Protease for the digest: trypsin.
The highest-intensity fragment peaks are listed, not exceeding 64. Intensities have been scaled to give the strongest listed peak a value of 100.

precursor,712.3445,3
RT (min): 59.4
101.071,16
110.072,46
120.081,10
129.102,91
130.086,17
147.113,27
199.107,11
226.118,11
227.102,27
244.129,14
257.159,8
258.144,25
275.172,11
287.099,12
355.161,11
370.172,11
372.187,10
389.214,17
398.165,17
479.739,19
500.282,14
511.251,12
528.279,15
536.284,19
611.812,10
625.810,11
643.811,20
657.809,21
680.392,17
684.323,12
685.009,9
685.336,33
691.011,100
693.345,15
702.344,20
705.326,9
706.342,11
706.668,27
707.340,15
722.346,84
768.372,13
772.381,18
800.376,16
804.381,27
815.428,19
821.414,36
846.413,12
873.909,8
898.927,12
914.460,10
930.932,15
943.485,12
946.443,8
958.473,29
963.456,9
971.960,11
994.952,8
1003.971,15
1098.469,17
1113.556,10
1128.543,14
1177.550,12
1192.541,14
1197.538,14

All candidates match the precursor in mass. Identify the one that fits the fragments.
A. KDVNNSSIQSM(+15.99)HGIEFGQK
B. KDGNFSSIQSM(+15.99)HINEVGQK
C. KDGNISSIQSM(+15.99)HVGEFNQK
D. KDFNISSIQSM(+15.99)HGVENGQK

Answer: C
Series b and y, matched ions: 7 for A, 8 for B, 24 for C and 7 for D.

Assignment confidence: very strong, 99%
Fragment ions: 147.113 is y1, 275.172 is y2, 389.214 is y3, 536.284 is y4, 722.346 is y6, 821.414 is y7, 958.473 is y8, 479.739 is y8++, 1192.541 is y10, 804.381 is y14++, 946.443 is y17++, 1003.971 is y18++, 244.129 is b2, 528.279 is b5, 702.344 is b7, 815.428 is b8, 943.485 is b9, 1177.550 is b11, 657.809 is b12++, 707.340 is b13++, 800.376 is b15++, 873.909 is b16++, 930.932 is b17++, 994.952 is b18++, 129.102 is y1-H2O, 130.086 is y1-NH3, 257.159 is y2-H2O, 258.144 is y2-NH3, 372.187 is y3-NH3, 705.326 is y6-NH3, 1128.543 is y10-CH4SO, 772.381 is y14-CH4SO++, 971.960 is y18-CH4SO++, 226.118 is b2-H2O, 227.102 is b2-NH3, 398.165 is b4-NH3, 511.251 is b5-NH3, 1113.556 is b11-CH4SO, 500.282 is a5, 691.011 is precursor-CH4SO+++, 706.342 is precursor-H2O+++, 706.668 is precursor-NH3+++, 287.099 is internal-DGN, 101.071 is Imm-Q, 110.072 is Imm-H, 120.081 is Imm-F